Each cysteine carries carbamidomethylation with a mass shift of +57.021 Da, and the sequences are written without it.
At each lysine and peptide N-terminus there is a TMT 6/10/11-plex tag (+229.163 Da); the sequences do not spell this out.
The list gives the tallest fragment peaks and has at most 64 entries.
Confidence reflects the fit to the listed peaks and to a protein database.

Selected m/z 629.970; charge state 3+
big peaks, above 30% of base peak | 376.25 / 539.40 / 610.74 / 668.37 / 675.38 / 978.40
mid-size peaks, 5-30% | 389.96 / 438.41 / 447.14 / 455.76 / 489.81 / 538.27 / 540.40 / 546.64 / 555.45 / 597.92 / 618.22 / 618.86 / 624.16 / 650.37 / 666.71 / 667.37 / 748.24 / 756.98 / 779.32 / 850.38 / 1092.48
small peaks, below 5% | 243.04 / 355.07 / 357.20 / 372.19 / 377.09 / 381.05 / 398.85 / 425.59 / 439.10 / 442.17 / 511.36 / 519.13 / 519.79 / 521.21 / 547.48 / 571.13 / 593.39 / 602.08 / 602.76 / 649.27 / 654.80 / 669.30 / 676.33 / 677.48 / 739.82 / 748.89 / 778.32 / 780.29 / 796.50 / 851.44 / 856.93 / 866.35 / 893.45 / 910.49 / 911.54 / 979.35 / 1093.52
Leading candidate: CEMEAQNQEYK
ID confidence: 99%
Also possible: -
Share of listed intensity explained: 78%; Backbone bonds with an ion: 8 of 10; Taxon: Homo sapiens
Ion assignments:
376.25 → y1
377.09 → y1 13C
398.85 → y4++
425.59 → b5++
455.76 → y5++
489.81 → b6++
519.13 → b2
519.79 → y6++
539.40 → y2
540.40 → y2 13C
555.45 → y7++
610.74 → b8++
666.71 → b9-H2O++ or b9-NH3++
668.37 → y3
669.30 → y3 13C
675.38 → b9++
748.24 → b10-H2O++ or b10-NH3++
756.98 → b10++
779.32 → b4
780.29 → b4 13C
796.50 → y4
850.38 → b5
851.44 → b5 13C
893.45 → y5-NH3
910.49 → y5
911.54 → y5 13C
978.40 → b6
979.35 → b6 13C
1092.48 → b7
1093.52 → b7 13C

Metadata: The sample comes from Homo sapiens. Conditions of this sample: fraction: 5. Proteins were proteolysed with trypsin. These are CID spectra acquired on Orbitrap Fusion Lumos. Fragment m/z values are accurate only to about 0.5.